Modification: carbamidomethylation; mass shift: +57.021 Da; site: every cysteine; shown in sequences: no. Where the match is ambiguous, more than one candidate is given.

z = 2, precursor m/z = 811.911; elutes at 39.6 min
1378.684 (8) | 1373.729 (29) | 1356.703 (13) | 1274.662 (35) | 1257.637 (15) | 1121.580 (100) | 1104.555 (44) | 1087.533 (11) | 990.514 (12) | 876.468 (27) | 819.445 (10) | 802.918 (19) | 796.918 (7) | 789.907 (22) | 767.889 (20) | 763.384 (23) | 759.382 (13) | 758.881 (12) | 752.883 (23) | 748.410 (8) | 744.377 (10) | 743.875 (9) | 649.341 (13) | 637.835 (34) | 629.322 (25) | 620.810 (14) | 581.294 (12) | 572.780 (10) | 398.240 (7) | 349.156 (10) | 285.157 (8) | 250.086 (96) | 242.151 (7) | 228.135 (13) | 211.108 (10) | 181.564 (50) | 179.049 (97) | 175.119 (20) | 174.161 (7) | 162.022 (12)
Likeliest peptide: LNNNGIHINNK[Acetyl]VAC
Confidence: high, 99%
PTMs: acetylation on K11 | Calculated monoisotopic mass: 1621.7995 Da | Explained intensity: 55% | Bond coverage: 8 of 13 | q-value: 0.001 | Observed mass: 1621.807 Da | Cleavage: one end was not made by the enzyme | Residues whose order the peaks leave open: L1-N2, N3-H7
Ion assignments: 179.049 y(1) +C; 250.086 y(2) +A; 349.156 y(3) +V; 228.135 b(2) +LN; 763.384 b(7); 876.468 b(8) +I; 990.514 b(9) +N; 1104.555 b(10) +N; 1274.662 b(11) +K[Acetyl]; 637.835 b(11)++; 1373.729 b(12) +V; 211.108 b(2)-NH3; 1087.533 b(10)-NH3; 1257.637 b(11)-NH3; 629.322 b(11)-NH3++; 1356.703 b(12)-NH3; 285.157 internal NK[Acetyl]

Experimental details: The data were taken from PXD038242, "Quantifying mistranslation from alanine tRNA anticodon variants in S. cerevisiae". Organism of origin: Saccharomyces cerevisiae. Recorded for this sample: material: cells; medium: medium lacking leucine and uracil. Digestion: trypsin. Mass spectrometer: Orbitrap Eclipse. Fragmentation method: HCD.